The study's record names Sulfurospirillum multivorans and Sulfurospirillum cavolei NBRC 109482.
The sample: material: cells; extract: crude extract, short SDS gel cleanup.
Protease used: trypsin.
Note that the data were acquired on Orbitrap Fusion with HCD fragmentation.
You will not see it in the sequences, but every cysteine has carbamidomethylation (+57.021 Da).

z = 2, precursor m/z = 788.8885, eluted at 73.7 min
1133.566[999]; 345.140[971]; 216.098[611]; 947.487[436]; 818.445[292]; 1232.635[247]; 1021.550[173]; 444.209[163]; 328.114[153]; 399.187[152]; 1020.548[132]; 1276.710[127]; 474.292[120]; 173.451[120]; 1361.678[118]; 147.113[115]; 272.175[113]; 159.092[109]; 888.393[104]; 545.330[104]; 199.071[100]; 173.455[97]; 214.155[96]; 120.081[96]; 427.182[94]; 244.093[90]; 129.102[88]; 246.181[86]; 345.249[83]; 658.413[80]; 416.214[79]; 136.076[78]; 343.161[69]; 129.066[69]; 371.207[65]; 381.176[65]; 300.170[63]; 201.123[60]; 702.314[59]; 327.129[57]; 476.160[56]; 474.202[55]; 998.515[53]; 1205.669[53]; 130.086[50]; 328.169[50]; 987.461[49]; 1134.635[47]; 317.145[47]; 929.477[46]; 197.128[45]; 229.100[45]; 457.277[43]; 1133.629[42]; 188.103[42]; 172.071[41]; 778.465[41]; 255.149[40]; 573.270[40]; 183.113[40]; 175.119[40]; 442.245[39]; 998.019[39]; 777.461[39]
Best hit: TNEVWECLAEVVK [firm, 99%]
PTMs: only the fixed ones; Formula: C69H109N17O23S; Monoisotopic mass: 1575.7603 Da; Mass error: +1.4 ppm; Explained intensity: 69%; Bonds covered: 11 of 12; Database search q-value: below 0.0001; Protein: DNA-directed RNA polymerase subunit beta' (rpoC, A0AA86AKX5); Location: 415-427; Organism: Sulfurospirillum multivorans
Annotated peaks:
m/z 1133.57: y9
m/z 345.14: b3
m/z 216.10: b2
m/z 947.49: y8
m/z 818.45: y7
m/z 1232.64: y10
m/z 444.21: b4
m/z 328.11: b3-17
m/z 474.29: y4
m/z 1361.68: y11
m/z 147.11: y1
m/z 159.09: Imm-W
m/z 545.33: y5
m/z 199.07: b2-17
m/z 427.18: b4-17
m/z 244.09: internal-NE
m/z 129.10: y1-18
m/z 246.18: y2
m/z 345.25: y3
m/z 658.41: y6
m/z 416.21: a4
m/z 343.16: internal-NEV
m/z 327.13: b3-18
m/z 476.16: internal-WEC
m/z 474.20: internal-ECLA
m/z 130.09: y1-17
m/z 317.15: a3
m/z 929.48: y8-18
m/z 188.10: a2